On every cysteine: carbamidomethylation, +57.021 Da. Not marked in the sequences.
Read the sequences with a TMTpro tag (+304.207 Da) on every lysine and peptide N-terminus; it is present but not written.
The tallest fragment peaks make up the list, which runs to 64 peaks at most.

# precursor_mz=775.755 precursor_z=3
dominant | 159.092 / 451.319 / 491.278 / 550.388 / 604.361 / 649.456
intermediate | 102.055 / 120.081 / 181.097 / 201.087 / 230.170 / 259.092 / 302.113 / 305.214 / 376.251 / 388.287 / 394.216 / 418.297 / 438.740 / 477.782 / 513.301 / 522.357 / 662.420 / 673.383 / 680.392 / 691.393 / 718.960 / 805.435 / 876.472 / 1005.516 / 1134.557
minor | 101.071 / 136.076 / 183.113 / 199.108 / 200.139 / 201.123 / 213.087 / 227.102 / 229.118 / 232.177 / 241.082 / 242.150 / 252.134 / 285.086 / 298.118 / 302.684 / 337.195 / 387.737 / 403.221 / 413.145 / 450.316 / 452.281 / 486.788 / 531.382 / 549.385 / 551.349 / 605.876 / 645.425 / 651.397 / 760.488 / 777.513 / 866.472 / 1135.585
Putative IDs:
1. ADISNAEEWDLQVVK (99%)
Formula: C91[13C]14H167N21[15N]4O33; Monoisotopic mass: 2324.2509 Da; Bond coverage: 12 of 14; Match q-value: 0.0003; Order not shown by the fragments: W9-L11
Assigned peaks: 101.07: Imm-Q, 102.06: Imm-E, 159.09: Imm-W, 183.11: int. IS-H2O, 201.09: int. AE, 201.12: int. IS, 229.12: int. DI, 241.08: int. EE-H2O, 242.15: int. LQ, 259.09: int. EE, 302.11: int. WD, 305.21: tag ion, 376.25: b1, 451.32: y1, 491.28: b2, 550.39: y2, 604.36: b3, 649.46: y3, 673.38: b4-H2O, 691.39: b4, 760.49: y4-NH3, 777.51: y4, 805.44: b5, 876.47: b6, 1005.52: b7, 1134.56: b8

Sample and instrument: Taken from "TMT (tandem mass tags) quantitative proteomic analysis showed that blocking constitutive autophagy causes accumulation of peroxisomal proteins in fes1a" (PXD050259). Sample: Arabidopsis thaliana. Sample details: material: seedlings; medium: MS solid medium. The protease used was trypsin. Mass spectrometer Q Exactive HF, fragmentation HCD.